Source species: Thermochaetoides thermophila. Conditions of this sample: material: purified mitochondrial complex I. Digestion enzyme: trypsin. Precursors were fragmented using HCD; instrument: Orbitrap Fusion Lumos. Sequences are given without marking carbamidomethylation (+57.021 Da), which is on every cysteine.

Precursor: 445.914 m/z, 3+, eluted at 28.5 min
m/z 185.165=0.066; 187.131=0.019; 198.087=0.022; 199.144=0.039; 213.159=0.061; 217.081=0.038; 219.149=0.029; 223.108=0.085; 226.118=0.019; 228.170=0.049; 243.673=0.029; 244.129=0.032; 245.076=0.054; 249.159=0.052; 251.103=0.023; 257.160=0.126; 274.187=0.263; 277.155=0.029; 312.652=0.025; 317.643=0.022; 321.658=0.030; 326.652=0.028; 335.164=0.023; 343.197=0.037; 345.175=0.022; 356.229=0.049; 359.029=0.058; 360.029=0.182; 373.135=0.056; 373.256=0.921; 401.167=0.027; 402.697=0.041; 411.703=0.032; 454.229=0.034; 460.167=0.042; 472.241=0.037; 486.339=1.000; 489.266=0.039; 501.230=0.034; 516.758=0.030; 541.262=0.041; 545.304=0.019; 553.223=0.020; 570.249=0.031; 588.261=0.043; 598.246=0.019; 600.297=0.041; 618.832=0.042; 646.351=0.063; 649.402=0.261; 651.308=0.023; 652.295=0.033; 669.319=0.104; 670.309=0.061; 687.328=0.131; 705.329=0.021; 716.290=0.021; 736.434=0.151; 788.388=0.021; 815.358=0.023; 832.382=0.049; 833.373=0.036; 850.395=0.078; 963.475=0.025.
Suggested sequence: VKDEQSYIVVR
Estimated confidence: 99%
Close rivals: none found
PTMs: none
Calculated mass: 1334.7194 Da
Bond coverage: 9 of 10
Protein's organism: Chaetomium thermophilum
Precursor neutral mass: 1334.720 Da
Order taken from the database: V10-R11
Identified fragments: 274.187: y2; 373.256: y3; 187.131: y3(2+); 486.339: y4; 243.673: y4(2+); 649.402: y5; 736.434: y6; 618.832: y10(2+); 228.170: b2; 343.197: b3; 472.241: b4; 600.297: b5; 687.328: b6; 850.395: b7; 963.475: b8; 257.160: y2-17; 356.229: y3-17; 454.229: b4-18; 669.319: b6-18; 670.309: b6-17; 335.164: b6-18(2+); 832.382: b7-18; 833.373: b7-17; 185.165: int(IV-28); 199.144: int(VV); 213.159: int(IV); 217.081: int(DE-28); 223.108: int(SY-28); 244.129: int(KD); 245.076: int(DE); 249.159: int(YI-28); 251.103: int(SY); 277.155: int(YI); 373.135: int(DEQ); 460.167: int(DEQS); 501.230: int(KDEQ)